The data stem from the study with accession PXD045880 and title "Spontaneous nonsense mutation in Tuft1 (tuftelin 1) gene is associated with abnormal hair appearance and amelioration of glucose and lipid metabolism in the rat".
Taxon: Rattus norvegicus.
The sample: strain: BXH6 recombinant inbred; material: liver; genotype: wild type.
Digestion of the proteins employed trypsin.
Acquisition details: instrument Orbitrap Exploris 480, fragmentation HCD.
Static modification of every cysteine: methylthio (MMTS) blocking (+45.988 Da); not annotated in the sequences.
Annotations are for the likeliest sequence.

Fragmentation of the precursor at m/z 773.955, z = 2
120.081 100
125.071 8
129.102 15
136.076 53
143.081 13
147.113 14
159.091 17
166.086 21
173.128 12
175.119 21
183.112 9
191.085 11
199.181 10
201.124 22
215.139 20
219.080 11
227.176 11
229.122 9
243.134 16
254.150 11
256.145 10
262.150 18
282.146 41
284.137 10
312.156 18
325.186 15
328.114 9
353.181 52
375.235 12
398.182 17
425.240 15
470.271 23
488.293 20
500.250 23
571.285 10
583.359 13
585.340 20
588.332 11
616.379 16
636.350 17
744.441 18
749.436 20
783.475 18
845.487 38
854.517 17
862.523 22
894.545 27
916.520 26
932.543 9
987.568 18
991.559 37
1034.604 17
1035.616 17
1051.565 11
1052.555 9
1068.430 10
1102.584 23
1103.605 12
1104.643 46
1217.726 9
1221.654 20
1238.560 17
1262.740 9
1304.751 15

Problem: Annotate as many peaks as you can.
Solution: {"y1 +R": 175.12, "y5": 636.35, "y6 +L": 749.44, "y7 +L": 862.52, "y8 +E": 991.56, "y9 +L": 1104.64, "y10 +I": 1217.73, "y11 +S": 1304.75, "b2 +EL": 243.13, "y7-NH3": 845.49, "b3-H2O": 312.16, "b4-H2O": 425.24, "a2": 215.14, "imm(F)": 120.08}

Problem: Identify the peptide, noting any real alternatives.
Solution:
  ELSILELLNTVFR: strong

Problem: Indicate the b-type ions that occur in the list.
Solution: b2.

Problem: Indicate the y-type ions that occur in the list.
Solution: y1, y5, y6, y7, y8, y9, y10 and y11.

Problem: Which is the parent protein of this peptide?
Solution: Myb-binding protein 1A (Mybbp1a, O35821), residues 1081 to 1093.

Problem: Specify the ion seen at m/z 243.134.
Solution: The annotation at m/z 243.134 is b2, which stands for the first 2 residues (EL), charge 1+.